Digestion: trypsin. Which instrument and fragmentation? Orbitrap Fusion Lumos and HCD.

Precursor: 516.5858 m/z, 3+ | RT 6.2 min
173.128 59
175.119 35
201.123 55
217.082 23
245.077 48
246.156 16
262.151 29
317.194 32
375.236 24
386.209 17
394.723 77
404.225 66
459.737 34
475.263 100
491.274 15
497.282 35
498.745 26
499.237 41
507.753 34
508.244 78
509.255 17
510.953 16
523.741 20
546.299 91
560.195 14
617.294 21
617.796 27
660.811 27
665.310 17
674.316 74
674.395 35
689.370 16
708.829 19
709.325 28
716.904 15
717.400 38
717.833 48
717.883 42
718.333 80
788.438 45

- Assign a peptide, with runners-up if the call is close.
  LSSDQNDK[GG]AASAAR (firm)

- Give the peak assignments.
  y1: 175.119
y2: 246.156
y3: 317.194
y4: 404.225
y5: 475.263
y6: 546.299
y7: 788.438
y7(2+): 394.723
y9(2+): 509.255
y12(2+): 674.316
y13(2+): 717.833
b2: 201.123
y12-H2O(2+): 665.310
y13-H2O(2+): 708.829
y13-NH3(2+): 709.325
a2: 173.128
y13(2+) isotope: 718.333

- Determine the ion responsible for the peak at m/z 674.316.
  The ion observed at m/z 674.316 is y12(2+). It represents the last 12 residues (SDQNDKAASAAR), charge 2+.

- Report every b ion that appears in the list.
  b2.

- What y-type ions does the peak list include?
  y1, y2, y3, y4, y5, y6, y7, y9, y12 and y13.